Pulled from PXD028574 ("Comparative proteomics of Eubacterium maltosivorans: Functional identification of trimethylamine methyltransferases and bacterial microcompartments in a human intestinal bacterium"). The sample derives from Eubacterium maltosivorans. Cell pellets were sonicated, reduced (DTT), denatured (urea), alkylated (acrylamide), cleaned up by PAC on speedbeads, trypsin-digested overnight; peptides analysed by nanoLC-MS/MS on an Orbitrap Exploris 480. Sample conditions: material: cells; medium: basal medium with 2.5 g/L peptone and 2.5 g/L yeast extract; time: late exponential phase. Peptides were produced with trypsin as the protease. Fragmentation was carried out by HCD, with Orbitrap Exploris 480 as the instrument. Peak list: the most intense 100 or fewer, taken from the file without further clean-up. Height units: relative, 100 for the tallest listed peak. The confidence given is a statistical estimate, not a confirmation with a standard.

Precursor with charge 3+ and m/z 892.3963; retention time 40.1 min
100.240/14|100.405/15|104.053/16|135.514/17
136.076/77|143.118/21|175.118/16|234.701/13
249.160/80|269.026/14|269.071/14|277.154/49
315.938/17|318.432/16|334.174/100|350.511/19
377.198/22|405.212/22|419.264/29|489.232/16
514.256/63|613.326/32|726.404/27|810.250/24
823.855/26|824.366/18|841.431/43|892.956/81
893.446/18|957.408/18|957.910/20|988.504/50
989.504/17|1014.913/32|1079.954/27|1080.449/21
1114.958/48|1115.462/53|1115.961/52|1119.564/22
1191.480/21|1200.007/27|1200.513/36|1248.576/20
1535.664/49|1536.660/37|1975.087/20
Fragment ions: 175.118 y1, 377.198 y3, 514.256 y4, 613.326 y5, 726.404 y6, 841.431 y7, 988.504 y8, 1119.564 y9, 1248.576 y10, 1535.664 y13, 957.408 y16²⁺, 1014.913 y17²⁺, 1114.958 y19²⁺, 1200.007 y21²⁺, 277.154 b2, 334.174 b3, 823.855 y14-NH3²⁺, 1191.480 y21-NH3²⁺, 249.160 a2, 405.212 internal YGIA, 104.053 imm M, 136.076 imm Y, 957.910 y16²⁺ 13C, 989.504 y8 13C, 1115.462 y19²⁺ 13C, 1115.961 y19²⁺ 13C2, 1200.513 y21²⁺ 13C, 1536.660 y13 13C
Suggested sequence: LYGIAEDSYQGDDEMFDLVHAMR
Confidence: confident
Mods: none | Mass error: -0.3 ppm | Share of listed intensity explained: 72% | Bond coverage: 15 of 22 | Organism: Eubacterium maltosivorans | Measured neutral mass: 2674.167 Da | Order not fixed by the main ion series: L1-Y2, A5-E6, S8-Q10, G11-D13, A21-M22